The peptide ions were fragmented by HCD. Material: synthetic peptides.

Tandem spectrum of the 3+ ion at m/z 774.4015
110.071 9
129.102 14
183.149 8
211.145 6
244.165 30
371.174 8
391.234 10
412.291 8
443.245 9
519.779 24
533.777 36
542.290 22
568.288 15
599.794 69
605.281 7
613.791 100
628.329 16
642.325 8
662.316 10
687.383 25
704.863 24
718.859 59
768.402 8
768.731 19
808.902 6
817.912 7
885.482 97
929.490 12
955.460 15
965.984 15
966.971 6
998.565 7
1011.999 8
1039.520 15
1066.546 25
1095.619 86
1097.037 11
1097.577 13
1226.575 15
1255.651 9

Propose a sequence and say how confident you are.
KGLLGC(cam)VGSGHC(cam)PLPTPAQFPK
Estimated confidence: 99%
Not ruled out: none close

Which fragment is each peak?
244.165 -> y2; 391.234 -> y3; 687.383 -> y6; 885.482 -> y8; 443.245 -> y8(2+); 998.565 -> y9; 1095.619 -> y10; 1255.651 -> y11; 628.329 -> y11(2+); 955.460 -> y18(2+); 1011.999 -> y19(2+); 412.291 -> b4; 929.490 -> b10; 1066.546 -> b11; 533.777 -> b11(2+); 1226.575 -> b12; 613.791 -> b12(2+); 662.316 -> b13(2+); 718.859 -> b14(2+); 817.912 -> b16(2+); 965.984 -> b19(2+); 1039.520 -> b20(2+); 129.102 -> y1-H2O; 605.281 -> b12-NH3(2+); 808.902 -> b16-H2O(2+); 768.402 -> precursor-H2O(3+); 768.731 -> precursor-NH3(3+); 183.149 -> PL-CO internal; 211.145 -> PL internal; 371.174 -> C(cam)PL internal; 642.325 -> PTPAQF internal; 110.071 -> Imm-H